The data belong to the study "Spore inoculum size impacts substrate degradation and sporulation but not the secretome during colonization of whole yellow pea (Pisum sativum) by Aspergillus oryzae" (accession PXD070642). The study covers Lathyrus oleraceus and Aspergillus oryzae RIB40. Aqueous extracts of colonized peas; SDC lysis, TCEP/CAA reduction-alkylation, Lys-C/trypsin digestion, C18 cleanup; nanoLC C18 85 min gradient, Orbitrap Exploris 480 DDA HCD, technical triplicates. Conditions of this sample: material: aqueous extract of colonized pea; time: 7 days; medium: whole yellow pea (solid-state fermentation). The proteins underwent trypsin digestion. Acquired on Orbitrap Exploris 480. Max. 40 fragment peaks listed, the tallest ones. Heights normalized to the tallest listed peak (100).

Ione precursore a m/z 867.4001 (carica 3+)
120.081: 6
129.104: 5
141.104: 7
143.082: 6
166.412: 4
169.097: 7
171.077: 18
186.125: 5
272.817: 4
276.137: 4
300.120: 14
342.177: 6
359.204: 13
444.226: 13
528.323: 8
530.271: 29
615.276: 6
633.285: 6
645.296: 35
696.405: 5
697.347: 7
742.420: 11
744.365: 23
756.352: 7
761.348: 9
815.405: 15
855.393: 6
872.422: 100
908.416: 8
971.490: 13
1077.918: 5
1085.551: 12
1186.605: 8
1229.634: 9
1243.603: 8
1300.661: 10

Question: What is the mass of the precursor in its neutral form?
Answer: The neutral mass is 2599.178 Da, from (m/z − 1.00728) × 3.

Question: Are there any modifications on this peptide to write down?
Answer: No, none to report.

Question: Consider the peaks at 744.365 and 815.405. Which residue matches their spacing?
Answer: The interval measures 71.040 and matches alanine (A), residue mass 71.037.

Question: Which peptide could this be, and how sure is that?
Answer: STEPAFQFYTGQGTNVGAVDGNPSR 99%

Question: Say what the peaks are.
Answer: y3 (359.20); y5 (530.27); y6 (645.30); y7 (744.37); y8 (815.41); y9 (872.42); y10 (971.49); y13 (1243.60); b6 (633.29); b7 (761.35); b8 (908.42); y3-NH3 (342.18); y9-NH3 (855.39); b2-H2O (171.08); b3-H2O (300.12); b6-H2O (615.28); internal-PA-CO (141.10); internal-PA (169.10); internal-FQ (276.14); internal-PAFQ (444.23); immonium F (120.08)

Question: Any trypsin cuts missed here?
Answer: Missed cleavages: none.

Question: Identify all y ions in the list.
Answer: y3, y5, y6, y7, y8, y9, y10 and y13.

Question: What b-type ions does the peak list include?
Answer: b6, b7 and b8.

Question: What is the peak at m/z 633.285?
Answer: m/z 633.285 = b6; the first 6 residues (STEPAF), charge 1+.